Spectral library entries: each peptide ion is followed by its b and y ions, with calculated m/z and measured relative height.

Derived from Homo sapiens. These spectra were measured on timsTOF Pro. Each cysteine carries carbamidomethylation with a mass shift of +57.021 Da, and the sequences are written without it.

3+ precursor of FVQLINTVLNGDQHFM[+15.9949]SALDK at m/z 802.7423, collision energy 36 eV
pico 247.144 intens. 0.28 [b2]
pico 262.140 intens. 0.33 [y2]
pico 375.203 intens. 1.00 [b3]
pico 375.224 intens. 0.34 [y3]
pico 446.261 intens. 0.16 [y4]
pico 488.287 intens. 0.56 [b4]
pico 533.293 intens. 0.23 [y5]
pico 546.761 intens. 0.36 [y9 2+]
pico 601.371 intens. 0.45 [b5]
pico 604.274 intens. 0.27 [y10 2+]
pico 632.785 intens. 0.40 [y11 2+]
pico 680.328 intens. 0.41 [y6]
pico 689.806 intens. 0.27 [y12 2+]
pico 715.414 intens. 0.54 [b6]
pico 746.348 intens. 0.29 [y13 2+]
pico 795.883 intens. 0.05 [y14 2+]
pico 816.461 intens. 0.40 [b7]
pico 827.397 intens. 0.40 [y7]
pico 846.406 intens. 0.40 [y15 2+]
pico 903.428 intens. 0.41 [y16 2+]
pico 959.970 intens. 0.15 [y17 2+]
pico 964.456 intens. 0.06 [y8]
pico 1016.501 intens. 0.43 [b18 2+]
pico 1016.512 intens. 0.26 [y18 2+]
pico 1073.043 intens. 0.78 [b19 2+]
pico 1080.541 intens. 0.48 [y19 2+]
pico 1092.514 intens. 0.27 [y9]
pico 1130.557 intens. 0.34 [b20 2+]
pico 1207.541 intens. 0.11 [y10]
pico 1378.606 intens. 0.05 [y12]

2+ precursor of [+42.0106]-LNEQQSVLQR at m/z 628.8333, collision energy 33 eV
pico 270.145 intens. 0.49 [b2]
pico 303.178 intens. 0.94 [y2]
pico 399.187 intens. 0.73 [b3]
pico 416.262 intens. 0.84 [y3]
pico 515.330 intens. 1.00 [y4]
pico 527.246 intens. 0.59 [b4]
pico 602.362 intens. 0.66 [y5]
pico 655.305 intens. 0.31 [b5]
pico 730.421 intens. 0.72 [y6]
pico 742.337 intens. 0.59 [b6]
pico 858.479 intens. 0.84 [y7]
pico 954.489 intens. 0.27 [b8]
pico 987.522 intens. 0.80 [y8]
pico 1101.565 intens. 0.40 [y9]

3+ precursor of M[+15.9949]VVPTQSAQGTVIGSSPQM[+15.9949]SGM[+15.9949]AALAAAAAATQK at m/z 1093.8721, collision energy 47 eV
pico 247.111 intens. 0.22 [b2]
pico 346.180 intens. 0.71 [b3]
pico 376.219 intens. 0.60 [y3]
pico 447.256 intens. 0.59 [y4]
pico 518.293 intens. 0.39 [y5]
pico 544.280 intens. 0.45 [b5]
pico 589.330 intens. 0.49 [y6]
pico 602.821 intens. 0.68 [y13 2+]
pico 660.367 intens. 0.20 [y7]
pico 672.339 intens. 0.42 [b6]
pico 731.405 intens. 0.44 [y8]
pico 748.366 intens. 0.68 [y16 2+]
pico 759.371 intens. 0.23 [b7]
pico 802.442 intens. 0.46 [y9]
pico 812.395 intens. 0.29 [y17 2+]
pico 860.921 intens. 1.00 [y18 2+]
pico 904.438 intens. 0.50 [y19 2+]
pico 915.526 intens. 0.40 [y10]
pico 958.466 intens. 0.23 [b9]
pico 976.464 intens. 0.51 [y21 2+]
pico 986.563 intens. 0.47 [y11]
pico 1015.488 intens. 0.20 [b10]
pico 1033.006 intens. 0.43 [y22 2+]
pico 1057.600 intens. 0.53 [y12]
pico 1082.541 intens. 0.45 [y23 2+]
pico 1116.535 intens. 0.32 [b11]
pico 1133.064 intens. 0.84 [y24 2+]
pico 1204.635 intens. 0.08 [y13]
pico 1215.604 intens. 0.29 [b12]
pico 1328.688 intens. 0.60 [b13]
pico 1348.689 intens. 0.19 [y15]
pico 1368.668 intens. 0.18 [y29 2+]
pico 1467.718 intens. 0.34 [y31 2+]
pico 1472.741 intens. 0.47 [b15]
pico 1559.773 intens. 0.21 [b16]

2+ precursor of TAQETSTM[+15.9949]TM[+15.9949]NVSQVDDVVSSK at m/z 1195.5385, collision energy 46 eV
pico 301.151 intens. 0.34 [b3]
pico 321.177 intens. 0.92 [y3]
pico 420.245 intens. 1.00 [y4]
pico 430.193 intens. 0.85 [b4]
pico 519.314 intens. 0.35 [y5]
pico 531.241 intens. 0.48 [b5]
pico 618.273 intens. 0.38 [b6]
pico 634.341 intens. 0.73 [y6]
pico 719.321 intens. 0.59 [b7]
pico 749.368 intens. 0.59 [y7]
pico 848.436 intens. 0.74 [y8]
pico 866.356 intens. 0.48 [b8]
pico 967.404 intens. 0.14 [b9]
pico 976.495 intens. 0.66 [y9]
pico 1063.527 intens. 0.80 [y10]
pico 1114.439 intens. 0.13 [b10]
pico 1162.595 intens. 0.13 [y11]
pico 1228.482 intens. 0.58 [b11]
pico 1327.550 intens. 0.16 [b12]
pico 1414.583 intens. 0.28 [b13]
pico 1641.709 intens. 0.45 [b15]

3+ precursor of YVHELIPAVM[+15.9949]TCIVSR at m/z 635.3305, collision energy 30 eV
pico 361.219 intens. 0.42 [y3]
pico 400.198 intens. 0.51 [b3]
pico 426.734 intens. 0.40 [b7 2+]
pico 441.712 intens. 0.51 [y7 2+]
pico 462.253 intens. 1.00 [b8 2+]
pico 474.303 intens. 0.19 [y4]
pico 491.246 intens. 0.21 [y8 2+]
pico 511.787 intens. 0.40 [b9 2+]
pico 529.241 intens. 0.35 [b4]
pico 575.291 intens. 0.48 [y10 2+]
pico 634.334 intens. 0.42 [y5]
pico 642.325 intens. 0.26 [b5]
pico 735.382 intens. 0.69 [y6]
pico 755.409 intens. 0.47 [b6]
pico 821.426 intens. 0.53 [y14 2+]
pico 852.461 intens. 0.22 [b7]
pico 882.417 intens. 0.08 [y7]
pico 923.499 intens. 0.22 [b8]

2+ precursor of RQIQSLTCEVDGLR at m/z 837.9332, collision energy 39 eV
pico 345.224 intens. 1.00 [y3]
pico 460.251 intens. 0.35 [y4]
pico 559.320 intens. 0.46 [y5]
pico 613.342 intens. 0.50 [b5]
pico 726.426 intens. 0.19 [b6]
pico 827.473 intens. 0.08 [b7]
pico 949.441 intens. 0.53 [y8]
pico 1277.615 intens. 0.26 [y11]
pico 1330.642 intens. 0.45 [b11]
pico 1518.758 intens. 0.17 [y13]

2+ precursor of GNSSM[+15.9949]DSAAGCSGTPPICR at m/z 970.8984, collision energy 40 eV
pico 335.150 intens. 0.11 [y2]
pico 493.171 intens. 0.61 [b5]
pico 545.286 intens. 0.71 [y4]
pico 608.198 intens. 0.57 [b6]
pico 642.339 intens. 1.00 [y5]
pico 766.267 intens. 0.50 [b8]
pico 837.304 intens. 0.11 [b9]
pico 887.440 intens. 0.21 [y8]
pico 1047.471 intens. 0.42 [y9]
pico 1104.492 intens. 0.58 [y10]
pico 1175.530 intens. 0.10 [y11]
pico 1198.410 intens. 0.10 [b13]
pico 1246.567 intens. 0.56 [y12]
pico 1299.458 intens. 0.24 [b14]
pico 1333.599 intens. 0.35 [y13]